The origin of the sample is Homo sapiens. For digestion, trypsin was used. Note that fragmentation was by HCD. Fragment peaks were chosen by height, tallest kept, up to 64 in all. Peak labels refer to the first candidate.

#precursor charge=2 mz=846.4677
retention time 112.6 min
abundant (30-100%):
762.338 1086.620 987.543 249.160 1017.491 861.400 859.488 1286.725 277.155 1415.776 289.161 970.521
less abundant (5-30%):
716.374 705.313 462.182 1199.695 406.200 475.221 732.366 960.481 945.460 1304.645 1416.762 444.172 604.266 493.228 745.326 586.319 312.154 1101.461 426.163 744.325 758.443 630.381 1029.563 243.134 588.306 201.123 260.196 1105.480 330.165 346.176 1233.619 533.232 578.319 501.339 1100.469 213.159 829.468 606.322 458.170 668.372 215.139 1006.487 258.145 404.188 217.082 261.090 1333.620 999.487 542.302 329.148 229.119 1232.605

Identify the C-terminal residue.
K = lysine.

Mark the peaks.
260.196 [y2 +IK], 501.339 [y4 +QL], 630.381 [y5 +Q[Deamidated]], 758.443 [y6 +Q], 859.488 [y7 +T], 987.543 [y8 +Q], 1086.620 [y9 +V], 1199.695 [y10 +L], 1286.725 [y11 +S], 1415.776 [y12 +E], 277.155 [b2 +YL], 406.200 [b3 +E], 493.228 [b4 +S], 606.322 [b5 +L], 970.521 [y8-NH3], 475.221 [b4-H2O], 588.306 [b5-H2O], 249.160 [a2], 578.319 [a5], 201.123 [internal-SL], 213.159 [internal-LV], 215.139 [internal-LE-CO], 217.082 [internal-ES], 243.134 [internal-LE], 312.154 [internal-LES-H2O], 330.165 [internal-LES]

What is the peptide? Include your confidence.
1) YLESLVQTQQ[Deamidated]QLIK, probability 0.95

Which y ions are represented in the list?
y2, y4, y5, y6, y7, y8, y9, y10, y11 and y12.